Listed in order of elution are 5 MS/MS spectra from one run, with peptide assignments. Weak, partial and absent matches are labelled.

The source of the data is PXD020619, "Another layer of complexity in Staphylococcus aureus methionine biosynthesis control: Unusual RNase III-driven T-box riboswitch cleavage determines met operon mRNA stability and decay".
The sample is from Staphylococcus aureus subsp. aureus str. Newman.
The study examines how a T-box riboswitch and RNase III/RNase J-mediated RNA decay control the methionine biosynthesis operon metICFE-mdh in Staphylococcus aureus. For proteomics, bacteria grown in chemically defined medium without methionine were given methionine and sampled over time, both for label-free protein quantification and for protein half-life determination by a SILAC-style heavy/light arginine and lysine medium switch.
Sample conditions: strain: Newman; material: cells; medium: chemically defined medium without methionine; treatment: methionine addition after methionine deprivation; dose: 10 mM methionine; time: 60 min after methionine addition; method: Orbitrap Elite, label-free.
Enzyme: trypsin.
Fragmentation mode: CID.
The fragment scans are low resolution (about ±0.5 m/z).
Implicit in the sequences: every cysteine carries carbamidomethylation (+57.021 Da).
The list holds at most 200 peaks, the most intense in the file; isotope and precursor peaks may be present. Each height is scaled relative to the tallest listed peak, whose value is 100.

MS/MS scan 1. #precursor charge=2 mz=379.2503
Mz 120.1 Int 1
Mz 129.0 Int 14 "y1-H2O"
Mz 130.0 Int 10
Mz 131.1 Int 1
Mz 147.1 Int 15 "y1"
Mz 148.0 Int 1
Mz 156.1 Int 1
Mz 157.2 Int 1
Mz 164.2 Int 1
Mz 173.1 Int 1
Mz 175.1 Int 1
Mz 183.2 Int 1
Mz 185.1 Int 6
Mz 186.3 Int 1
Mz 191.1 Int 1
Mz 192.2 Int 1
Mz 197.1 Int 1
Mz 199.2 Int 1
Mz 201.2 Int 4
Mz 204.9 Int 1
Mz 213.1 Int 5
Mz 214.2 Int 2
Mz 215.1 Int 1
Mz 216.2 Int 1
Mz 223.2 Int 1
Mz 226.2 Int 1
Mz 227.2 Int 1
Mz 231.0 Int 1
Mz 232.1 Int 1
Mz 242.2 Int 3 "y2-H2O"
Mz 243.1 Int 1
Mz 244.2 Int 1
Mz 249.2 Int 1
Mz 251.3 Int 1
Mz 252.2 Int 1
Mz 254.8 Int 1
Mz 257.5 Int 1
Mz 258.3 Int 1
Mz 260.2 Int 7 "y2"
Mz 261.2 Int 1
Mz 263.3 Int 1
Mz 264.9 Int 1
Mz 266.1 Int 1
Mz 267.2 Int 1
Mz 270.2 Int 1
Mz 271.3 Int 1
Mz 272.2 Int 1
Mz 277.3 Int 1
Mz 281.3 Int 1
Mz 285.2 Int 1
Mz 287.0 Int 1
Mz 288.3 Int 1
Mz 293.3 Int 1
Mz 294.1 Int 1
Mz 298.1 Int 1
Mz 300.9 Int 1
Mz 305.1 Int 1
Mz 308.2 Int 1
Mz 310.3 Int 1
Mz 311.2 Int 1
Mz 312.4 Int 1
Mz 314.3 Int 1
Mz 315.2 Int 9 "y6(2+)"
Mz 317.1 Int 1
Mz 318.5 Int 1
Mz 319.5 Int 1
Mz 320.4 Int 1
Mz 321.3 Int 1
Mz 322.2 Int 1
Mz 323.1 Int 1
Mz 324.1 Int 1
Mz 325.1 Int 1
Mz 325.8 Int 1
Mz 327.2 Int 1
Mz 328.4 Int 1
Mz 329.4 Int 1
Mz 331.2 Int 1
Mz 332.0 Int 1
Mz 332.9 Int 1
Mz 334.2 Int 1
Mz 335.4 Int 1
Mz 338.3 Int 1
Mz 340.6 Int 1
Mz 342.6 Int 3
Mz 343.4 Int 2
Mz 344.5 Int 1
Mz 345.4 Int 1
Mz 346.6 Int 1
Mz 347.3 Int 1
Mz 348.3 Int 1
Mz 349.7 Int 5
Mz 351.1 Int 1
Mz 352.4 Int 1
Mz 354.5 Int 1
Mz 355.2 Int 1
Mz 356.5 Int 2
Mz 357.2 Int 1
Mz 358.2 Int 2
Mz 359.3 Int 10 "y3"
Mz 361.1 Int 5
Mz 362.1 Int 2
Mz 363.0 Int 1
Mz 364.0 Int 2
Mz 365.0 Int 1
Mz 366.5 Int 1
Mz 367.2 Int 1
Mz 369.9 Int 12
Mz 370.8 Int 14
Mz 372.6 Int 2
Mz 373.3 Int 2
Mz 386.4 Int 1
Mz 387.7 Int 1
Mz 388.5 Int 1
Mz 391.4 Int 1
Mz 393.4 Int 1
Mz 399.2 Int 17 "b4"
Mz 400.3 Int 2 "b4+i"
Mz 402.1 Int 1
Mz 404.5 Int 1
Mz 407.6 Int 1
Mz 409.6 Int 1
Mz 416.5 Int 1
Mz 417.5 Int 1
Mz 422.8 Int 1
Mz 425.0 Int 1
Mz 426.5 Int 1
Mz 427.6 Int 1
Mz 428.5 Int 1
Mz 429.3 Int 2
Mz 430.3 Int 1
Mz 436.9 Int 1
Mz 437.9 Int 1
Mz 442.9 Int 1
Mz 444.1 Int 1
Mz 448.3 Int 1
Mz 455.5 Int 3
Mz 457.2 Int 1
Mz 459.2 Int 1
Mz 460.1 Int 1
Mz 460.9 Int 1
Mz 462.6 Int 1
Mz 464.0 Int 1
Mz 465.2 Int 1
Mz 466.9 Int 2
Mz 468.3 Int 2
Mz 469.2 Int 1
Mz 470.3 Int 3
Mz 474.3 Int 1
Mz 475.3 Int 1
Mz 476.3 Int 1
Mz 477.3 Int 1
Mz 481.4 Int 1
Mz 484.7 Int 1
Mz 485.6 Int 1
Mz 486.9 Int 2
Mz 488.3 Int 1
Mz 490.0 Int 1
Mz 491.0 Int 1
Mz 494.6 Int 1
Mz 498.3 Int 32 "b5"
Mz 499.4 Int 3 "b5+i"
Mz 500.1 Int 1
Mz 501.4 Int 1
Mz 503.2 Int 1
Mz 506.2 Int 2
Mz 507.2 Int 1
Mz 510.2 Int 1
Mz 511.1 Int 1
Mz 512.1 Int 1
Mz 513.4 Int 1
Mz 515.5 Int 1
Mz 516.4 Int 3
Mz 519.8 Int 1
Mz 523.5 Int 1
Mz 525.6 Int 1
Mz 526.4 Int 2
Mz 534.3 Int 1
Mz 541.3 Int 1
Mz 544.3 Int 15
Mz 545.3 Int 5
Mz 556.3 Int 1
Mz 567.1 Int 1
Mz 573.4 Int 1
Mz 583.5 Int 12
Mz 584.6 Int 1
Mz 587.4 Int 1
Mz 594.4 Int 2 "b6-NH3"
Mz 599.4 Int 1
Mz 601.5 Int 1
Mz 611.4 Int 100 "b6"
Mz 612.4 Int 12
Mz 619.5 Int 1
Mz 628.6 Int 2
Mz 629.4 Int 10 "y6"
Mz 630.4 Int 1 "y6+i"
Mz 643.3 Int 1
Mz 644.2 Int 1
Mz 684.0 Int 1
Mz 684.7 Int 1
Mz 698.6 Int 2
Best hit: KAQAVIK
Confidence in the match: leaning, 70%
Not ruled out: n/a
Observed mass: 756.486 Da

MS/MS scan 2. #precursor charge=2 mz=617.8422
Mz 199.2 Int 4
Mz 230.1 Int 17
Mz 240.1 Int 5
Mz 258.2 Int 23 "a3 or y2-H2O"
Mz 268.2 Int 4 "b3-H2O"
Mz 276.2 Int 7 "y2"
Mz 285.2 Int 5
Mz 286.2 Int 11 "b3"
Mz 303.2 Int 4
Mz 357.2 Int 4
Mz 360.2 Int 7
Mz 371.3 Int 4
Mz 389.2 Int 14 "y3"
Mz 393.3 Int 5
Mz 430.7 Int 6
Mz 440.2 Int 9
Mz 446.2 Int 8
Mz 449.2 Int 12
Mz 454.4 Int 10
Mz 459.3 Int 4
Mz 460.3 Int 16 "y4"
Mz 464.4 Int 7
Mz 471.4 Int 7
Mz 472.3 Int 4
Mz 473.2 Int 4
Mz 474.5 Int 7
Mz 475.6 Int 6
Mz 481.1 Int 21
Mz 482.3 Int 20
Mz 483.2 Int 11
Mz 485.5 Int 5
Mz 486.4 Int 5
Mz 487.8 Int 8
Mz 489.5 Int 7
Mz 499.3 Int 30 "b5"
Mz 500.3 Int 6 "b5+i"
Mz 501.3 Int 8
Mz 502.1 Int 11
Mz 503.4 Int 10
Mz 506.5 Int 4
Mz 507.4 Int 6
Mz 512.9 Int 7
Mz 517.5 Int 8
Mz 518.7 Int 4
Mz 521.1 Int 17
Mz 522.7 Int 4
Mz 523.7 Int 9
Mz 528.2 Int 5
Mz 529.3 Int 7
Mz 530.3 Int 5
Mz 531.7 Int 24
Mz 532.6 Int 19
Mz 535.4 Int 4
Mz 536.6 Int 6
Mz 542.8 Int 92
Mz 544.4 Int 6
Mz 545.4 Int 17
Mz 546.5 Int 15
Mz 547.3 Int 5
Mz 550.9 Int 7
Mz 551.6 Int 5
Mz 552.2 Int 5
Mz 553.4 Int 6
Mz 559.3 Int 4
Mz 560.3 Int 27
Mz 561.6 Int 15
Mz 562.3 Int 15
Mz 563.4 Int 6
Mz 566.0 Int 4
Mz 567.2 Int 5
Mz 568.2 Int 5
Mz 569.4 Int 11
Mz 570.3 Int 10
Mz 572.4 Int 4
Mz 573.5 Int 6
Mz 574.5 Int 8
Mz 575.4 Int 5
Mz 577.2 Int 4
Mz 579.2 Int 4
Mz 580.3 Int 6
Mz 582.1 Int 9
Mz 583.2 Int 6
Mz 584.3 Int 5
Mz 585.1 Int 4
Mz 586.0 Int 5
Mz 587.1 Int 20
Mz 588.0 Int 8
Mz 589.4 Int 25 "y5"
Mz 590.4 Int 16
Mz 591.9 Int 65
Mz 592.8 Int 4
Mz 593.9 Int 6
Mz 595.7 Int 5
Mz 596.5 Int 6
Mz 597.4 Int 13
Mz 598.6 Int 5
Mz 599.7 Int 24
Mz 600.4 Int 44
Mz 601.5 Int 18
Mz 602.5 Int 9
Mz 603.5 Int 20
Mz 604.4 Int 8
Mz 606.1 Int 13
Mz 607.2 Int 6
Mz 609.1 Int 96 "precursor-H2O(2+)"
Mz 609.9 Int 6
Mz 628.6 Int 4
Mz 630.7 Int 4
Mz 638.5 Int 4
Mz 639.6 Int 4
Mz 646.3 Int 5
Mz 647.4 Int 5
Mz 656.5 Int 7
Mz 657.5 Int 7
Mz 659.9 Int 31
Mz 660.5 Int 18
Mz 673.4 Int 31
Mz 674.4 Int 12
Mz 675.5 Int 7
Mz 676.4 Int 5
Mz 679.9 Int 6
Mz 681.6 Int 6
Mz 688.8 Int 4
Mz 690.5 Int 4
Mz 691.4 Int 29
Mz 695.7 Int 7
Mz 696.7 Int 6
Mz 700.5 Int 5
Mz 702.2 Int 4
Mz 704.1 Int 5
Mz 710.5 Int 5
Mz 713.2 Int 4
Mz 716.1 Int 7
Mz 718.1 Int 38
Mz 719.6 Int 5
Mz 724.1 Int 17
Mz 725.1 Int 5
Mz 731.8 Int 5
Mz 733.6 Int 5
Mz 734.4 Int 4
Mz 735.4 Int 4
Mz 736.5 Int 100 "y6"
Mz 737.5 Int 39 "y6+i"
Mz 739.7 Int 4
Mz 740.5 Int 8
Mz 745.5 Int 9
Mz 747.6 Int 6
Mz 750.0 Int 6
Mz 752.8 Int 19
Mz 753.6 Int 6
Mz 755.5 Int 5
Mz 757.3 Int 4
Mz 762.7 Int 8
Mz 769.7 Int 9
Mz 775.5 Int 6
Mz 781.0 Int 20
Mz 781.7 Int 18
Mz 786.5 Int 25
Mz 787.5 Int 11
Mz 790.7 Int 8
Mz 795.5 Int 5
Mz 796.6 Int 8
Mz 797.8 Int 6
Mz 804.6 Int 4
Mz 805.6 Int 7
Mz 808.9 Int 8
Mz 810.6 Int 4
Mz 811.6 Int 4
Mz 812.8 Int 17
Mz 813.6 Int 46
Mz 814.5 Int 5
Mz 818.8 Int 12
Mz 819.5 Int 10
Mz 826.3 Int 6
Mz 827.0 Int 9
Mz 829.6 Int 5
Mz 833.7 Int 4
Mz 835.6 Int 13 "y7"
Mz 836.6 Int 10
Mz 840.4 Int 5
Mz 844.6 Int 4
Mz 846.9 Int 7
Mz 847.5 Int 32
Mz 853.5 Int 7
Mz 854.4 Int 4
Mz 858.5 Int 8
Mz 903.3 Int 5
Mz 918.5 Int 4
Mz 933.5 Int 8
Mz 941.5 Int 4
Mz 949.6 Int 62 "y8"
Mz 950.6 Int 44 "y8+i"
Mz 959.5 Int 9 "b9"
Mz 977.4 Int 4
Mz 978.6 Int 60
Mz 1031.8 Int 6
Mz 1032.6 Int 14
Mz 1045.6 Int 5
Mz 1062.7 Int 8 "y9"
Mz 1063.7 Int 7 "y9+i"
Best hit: ATLNVFEALTR
Confidence in the match: confident, 99%
Not ruled out: n/a
Modified residues: none
Monoisotopic mass: 1233.6717 Da
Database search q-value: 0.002
Protein match: Competence transcription factor ComK homolog (comK, A0A0H3KBZ6)
Observed mass: 1233.670 Da

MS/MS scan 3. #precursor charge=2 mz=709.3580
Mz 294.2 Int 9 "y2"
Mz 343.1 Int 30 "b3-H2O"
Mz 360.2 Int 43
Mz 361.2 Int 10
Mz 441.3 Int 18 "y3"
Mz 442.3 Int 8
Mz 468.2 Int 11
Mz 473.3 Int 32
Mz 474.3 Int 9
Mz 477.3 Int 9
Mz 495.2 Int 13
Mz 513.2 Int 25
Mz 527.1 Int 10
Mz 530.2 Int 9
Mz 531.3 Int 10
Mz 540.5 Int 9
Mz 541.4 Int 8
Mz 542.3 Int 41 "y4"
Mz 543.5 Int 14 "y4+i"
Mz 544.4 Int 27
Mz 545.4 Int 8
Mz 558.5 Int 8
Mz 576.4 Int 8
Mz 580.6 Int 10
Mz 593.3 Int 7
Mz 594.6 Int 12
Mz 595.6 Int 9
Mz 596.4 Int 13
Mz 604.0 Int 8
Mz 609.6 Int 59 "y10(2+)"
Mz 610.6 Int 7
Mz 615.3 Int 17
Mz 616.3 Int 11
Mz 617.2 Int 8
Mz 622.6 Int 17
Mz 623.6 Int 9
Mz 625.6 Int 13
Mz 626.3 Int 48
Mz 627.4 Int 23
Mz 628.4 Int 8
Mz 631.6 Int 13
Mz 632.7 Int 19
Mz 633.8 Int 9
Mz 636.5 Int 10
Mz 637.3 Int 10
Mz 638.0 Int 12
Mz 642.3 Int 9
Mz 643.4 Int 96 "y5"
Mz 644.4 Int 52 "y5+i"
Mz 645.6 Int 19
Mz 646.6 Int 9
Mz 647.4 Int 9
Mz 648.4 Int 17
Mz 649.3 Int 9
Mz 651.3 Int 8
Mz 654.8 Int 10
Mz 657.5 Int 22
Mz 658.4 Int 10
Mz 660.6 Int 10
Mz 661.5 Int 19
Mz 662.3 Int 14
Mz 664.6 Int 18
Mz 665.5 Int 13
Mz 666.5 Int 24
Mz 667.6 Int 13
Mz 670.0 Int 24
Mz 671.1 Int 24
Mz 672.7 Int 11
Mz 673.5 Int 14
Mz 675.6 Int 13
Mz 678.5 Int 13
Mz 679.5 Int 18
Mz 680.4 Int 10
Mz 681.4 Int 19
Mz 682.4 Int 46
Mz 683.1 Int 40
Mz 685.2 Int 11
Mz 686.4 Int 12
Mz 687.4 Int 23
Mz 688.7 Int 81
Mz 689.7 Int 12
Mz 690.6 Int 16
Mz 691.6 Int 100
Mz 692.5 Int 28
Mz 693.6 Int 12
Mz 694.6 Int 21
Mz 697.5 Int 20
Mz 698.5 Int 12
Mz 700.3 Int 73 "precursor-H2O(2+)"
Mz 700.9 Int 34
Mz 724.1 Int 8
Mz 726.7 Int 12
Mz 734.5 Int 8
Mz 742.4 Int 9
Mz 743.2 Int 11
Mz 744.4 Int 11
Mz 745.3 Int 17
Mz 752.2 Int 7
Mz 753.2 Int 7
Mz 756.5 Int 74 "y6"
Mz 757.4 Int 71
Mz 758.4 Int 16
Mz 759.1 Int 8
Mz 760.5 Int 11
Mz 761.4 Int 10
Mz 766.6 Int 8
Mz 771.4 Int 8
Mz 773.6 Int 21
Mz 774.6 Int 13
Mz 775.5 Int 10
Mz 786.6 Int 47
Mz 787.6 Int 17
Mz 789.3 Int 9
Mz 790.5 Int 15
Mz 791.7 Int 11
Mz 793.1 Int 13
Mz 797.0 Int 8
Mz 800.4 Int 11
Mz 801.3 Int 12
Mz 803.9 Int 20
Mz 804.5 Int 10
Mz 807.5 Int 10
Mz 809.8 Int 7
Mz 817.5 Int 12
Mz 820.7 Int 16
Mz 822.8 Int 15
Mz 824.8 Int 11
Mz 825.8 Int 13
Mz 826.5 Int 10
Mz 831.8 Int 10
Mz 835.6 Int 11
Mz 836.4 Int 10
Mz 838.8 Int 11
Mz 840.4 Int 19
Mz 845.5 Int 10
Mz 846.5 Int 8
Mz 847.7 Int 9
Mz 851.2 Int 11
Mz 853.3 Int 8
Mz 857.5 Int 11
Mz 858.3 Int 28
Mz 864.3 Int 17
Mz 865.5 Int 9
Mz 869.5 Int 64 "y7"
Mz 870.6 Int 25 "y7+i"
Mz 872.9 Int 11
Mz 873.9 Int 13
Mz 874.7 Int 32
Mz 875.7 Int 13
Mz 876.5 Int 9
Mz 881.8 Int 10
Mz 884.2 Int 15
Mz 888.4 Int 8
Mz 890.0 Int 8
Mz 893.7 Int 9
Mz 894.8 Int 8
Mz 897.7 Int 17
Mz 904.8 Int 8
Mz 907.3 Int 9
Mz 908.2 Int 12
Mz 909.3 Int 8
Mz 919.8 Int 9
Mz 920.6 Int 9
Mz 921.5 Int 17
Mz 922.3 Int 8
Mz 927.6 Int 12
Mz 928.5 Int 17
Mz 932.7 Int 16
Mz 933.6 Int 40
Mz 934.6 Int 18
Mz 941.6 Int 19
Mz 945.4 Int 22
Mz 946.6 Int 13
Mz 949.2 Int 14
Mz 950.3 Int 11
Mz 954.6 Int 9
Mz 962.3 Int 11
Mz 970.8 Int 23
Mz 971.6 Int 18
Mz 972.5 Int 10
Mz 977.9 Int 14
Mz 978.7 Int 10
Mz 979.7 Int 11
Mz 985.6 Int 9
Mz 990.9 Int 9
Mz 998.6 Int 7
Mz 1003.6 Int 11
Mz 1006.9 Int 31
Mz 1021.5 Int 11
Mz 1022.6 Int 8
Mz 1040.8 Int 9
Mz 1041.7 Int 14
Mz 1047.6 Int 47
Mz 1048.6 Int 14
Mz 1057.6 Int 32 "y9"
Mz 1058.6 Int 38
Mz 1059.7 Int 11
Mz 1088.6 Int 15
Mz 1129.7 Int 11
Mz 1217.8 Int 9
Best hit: EACSTLLTTFFK
Confidence in the match: fairly confident, 95%
Not ruled out: n/a
Modified residues: only the fixed ones
Monoisotopic mass: 1416.6959 Da
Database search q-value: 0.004
Protein match: tRNA-specific adenosine deaminase (tadA, Q99W51)
Observed mass: 1416.701 Da

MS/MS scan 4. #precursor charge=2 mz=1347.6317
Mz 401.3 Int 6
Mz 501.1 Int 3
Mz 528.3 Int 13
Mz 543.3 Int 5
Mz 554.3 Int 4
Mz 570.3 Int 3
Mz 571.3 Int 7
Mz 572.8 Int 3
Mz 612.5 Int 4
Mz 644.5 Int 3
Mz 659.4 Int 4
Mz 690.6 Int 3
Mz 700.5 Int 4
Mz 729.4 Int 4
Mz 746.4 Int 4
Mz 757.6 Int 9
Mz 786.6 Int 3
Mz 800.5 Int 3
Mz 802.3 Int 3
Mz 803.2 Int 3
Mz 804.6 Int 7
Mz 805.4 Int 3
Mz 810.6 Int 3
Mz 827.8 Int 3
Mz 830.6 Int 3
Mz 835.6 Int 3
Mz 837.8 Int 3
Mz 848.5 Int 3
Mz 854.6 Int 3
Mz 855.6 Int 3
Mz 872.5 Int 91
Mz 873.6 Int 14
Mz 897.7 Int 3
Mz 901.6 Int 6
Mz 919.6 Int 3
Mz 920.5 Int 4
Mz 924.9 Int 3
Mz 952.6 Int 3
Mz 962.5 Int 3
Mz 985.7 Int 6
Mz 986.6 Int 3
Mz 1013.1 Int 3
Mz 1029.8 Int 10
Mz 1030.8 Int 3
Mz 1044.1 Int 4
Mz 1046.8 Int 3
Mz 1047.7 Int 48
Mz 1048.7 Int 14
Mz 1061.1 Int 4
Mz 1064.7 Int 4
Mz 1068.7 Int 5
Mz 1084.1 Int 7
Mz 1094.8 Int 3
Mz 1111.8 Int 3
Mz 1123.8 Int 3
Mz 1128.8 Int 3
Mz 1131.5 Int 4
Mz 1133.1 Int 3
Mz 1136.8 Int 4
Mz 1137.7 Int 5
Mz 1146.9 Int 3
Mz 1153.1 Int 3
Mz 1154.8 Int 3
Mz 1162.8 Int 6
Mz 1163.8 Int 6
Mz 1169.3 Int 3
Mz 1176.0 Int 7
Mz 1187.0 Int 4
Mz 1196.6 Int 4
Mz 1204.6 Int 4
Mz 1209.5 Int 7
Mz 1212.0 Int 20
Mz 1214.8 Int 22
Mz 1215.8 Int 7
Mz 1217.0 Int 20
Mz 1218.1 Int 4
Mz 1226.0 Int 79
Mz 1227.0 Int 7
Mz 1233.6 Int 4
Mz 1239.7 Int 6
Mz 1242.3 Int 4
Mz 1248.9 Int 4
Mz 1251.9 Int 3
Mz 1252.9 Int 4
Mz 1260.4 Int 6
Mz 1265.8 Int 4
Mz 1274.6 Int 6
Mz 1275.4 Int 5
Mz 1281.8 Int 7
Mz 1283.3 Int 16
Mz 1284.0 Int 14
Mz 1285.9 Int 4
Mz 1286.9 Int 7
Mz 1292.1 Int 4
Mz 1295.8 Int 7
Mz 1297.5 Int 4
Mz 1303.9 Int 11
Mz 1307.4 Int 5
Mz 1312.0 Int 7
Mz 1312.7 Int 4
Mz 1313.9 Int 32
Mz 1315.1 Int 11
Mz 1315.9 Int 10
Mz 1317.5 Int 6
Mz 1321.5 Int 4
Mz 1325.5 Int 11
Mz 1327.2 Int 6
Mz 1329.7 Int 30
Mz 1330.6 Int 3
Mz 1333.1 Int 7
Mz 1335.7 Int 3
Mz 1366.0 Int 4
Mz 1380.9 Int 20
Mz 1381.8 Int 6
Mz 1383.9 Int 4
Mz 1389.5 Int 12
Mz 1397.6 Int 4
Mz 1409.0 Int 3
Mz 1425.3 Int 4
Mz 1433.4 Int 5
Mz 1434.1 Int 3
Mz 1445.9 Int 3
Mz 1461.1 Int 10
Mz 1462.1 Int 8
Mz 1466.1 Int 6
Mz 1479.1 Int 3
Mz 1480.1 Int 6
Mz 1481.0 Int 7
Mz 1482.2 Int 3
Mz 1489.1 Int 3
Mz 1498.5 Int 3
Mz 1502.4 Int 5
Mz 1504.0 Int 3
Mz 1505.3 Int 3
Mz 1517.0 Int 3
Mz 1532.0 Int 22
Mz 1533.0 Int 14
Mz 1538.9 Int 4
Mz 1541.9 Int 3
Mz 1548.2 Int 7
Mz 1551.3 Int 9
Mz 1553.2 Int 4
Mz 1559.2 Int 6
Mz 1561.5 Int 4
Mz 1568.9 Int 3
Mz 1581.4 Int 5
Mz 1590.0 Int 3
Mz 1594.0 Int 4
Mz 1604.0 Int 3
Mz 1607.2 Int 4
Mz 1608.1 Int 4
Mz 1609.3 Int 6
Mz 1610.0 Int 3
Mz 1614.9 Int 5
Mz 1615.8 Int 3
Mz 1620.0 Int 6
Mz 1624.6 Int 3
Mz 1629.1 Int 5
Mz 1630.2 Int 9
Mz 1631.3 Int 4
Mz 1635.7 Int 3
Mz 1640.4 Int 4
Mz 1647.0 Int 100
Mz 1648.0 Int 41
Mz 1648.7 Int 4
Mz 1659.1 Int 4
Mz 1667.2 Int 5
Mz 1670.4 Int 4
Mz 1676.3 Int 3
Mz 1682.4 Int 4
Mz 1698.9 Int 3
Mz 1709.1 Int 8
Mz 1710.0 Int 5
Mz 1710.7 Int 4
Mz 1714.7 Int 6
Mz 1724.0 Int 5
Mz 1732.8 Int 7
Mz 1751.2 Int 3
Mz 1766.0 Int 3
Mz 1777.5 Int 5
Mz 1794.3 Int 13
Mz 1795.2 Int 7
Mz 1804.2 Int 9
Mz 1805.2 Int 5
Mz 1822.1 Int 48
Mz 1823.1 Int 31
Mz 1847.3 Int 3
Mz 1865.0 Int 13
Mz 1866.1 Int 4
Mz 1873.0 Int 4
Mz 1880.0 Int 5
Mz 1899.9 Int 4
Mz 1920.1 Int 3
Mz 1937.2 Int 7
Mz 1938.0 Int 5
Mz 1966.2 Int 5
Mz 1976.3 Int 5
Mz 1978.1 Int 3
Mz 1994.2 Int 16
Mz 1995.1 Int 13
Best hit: unidentified
Observed mass: 2693.249 Da

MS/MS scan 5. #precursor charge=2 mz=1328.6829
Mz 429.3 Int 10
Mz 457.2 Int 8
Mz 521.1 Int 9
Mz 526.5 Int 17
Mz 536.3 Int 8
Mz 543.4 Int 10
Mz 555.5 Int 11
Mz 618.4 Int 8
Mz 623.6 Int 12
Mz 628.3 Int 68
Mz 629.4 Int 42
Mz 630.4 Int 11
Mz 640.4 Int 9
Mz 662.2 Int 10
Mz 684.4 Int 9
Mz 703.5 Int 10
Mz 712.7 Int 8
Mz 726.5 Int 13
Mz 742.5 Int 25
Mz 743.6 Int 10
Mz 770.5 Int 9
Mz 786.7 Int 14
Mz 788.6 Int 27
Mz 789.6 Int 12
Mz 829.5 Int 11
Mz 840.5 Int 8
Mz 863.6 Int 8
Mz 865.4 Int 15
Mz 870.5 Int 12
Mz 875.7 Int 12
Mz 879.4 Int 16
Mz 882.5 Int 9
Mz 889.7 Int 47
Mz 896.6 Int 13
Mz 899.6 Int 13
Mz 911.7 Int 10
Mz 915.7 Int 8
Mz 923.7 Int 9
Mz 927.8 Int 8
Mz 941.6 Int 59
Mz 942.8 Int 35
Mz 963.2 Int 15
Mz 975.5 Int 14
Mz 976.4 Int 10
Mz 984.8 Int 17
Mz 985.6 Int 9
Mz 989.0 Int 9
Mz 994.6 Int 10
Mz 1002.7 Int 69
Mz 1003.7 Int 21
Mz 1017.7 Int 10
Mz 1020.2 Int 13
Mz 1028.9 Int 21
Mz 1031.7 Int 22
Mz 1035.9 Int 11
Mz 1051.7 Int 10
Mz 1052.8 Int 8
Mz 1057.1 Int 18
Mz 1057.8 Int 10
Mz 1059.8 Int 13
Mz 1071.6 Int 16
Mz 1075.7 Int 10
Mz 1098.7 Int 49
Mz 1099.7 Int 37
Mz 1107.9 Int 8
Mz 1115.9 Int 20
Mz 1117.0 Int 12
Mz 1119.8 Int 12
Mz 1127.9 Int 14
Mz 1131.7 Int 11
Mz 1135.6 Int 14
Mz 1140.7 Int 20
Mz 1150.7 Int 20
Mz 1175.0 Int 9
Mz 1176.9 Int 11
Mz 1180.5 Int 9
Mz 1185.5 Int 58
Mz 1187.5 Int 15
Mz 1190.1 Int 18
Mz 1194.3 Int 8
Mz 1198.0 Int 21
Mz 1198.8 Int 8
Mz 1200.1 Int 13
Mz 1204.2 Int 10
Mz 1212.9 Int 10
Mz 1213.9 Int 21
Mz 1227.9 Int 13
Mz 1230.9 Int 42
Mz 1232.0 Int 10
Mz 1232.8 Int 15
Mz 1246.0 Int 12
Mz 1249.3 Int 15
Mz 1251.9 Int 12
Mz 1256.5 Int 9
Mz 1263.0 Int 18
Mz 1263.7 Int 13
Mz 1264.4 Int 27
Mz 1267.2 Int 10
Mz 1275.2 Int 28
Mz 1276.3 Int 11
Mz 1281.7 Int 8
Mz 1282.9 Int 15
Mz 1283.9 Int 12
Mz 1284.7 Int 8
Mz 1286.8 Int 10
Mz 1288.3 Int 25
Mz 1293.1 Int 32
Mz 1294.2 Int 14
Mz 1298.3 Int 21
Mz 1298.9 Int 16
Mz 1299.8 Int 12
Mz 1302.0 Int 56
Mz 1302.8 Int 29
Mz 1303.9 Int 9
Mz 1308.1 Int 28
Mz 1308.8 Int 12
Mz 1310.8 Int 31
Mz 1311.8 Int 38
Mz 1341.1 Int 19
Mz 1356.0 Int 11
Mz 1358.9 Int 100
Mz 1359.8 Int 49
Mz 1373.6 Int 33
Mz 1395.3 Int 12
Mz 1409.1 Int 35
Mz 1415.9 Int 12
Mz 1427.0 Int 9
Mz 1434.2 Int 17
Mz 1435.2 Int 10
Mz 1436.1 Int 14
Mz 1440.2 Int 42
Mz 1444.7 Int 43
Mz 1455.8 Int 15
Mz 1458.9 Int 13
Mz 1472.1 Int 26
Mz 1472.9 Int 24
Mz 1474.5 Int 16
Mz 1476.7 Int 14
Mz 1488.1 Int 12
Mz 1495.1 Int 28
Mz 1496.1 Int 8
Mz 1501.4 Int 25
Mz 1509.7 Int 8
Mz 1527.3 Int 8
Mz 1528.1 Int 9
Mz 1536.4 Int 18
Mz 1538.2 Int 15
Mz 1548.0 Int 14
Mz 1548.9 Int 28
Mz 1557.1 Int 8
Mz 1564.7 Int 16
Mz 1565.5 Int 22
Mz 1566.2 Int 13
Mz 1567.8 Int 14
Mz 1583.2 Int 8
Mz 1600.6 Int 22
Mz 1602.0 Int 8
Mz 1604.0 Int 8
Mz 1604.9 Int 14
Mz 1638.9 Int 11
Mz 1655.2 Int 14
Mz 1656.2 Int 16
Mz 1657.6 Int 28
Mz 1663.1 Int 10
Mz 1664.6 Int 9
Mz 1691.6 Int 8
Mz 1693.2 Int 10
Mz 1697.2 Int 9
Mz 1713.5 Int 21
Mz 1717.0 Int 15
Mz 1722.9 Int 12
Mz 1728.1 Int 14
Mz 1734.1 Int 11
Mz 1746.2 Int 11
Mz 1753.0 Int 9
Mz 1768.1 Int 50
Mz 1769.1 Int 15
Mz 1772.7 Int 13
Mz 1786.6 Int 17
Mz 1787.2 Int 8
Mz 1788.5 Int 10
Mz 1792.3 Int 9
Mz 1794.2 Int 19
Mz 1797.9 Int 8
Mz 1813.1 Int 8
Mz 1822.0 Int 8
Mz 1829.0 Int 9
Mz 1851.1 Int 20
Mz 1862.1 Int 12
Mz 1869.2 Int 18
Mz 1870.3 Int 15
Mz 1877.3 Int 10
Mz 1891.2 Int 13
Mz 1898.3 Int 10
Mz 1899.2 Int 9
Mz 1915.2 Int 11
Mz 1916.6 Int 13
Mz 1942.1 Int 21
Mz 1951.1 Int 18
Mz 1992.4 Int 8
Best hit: unknown
Observed mass: 2655.351 Da